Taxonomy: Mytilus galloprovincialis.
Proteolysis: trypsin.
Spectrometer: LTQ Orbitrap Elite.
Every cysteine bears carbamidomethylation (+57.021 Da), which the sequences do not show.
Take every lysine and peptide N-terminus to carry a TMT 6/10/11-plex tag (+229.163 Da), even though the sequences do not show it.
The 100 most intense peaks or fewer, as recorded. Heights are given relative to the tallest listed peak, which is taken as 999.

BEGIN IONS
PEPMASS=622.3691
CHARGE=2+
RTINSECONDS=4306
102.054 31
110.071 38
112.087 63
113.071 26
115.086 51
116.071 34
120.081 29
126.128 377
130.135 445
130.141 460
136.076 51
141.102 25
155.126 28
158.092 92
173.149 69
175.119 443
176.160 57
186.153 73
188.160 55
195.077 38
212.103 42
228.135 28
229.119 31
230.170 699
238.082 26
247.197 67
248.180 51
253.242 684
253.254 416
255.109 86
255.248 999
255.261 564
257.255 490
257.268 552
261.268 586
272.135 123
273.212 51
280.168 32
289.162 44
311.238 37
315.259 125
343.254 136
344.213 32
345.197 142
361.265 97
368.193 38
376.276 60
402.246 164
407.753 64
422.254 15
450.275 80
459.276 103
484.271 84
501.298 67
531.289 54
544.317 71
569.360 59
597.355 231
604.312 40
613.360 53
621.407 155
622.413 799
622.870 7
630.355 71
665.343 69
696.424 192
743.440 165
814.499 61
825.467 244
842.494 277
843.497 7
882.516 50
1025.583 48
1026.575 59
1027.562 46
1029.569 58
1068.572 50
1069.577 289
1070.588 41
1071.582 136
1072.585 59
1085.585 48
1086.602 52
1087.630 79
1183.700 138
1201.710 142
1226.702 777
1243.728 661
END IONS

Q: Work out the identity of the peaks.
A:
102.05 E immonium
112.09 R-NH3 immonium
126.13 reporter ion
130.14 reporter ion
130.14 reporter ion
158.09 y(1)-NH3
175.12 y(1)
230.17 whole tag
272.14 y(2)-NH3
289.16 y(2)
345.20 b(1)
402.25 y(3)
450.28 y(7) 2+
484.27 b(2)-NH3
501.30 b(2)
531.29 y(4)
597.36 b(3)-NH3
613.36 p-H2O 2+
630.36 y(5)
696.42 b(4)-NH3
743.44 y(6)
814.50 a(5)
825.47 b(5)-NH3
842.49 b(5)
843.50 b(5) 13C
882.52 y(7)-NH3
1243.73 p

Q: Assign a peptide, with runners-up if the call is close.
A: DRLVELNR, 99%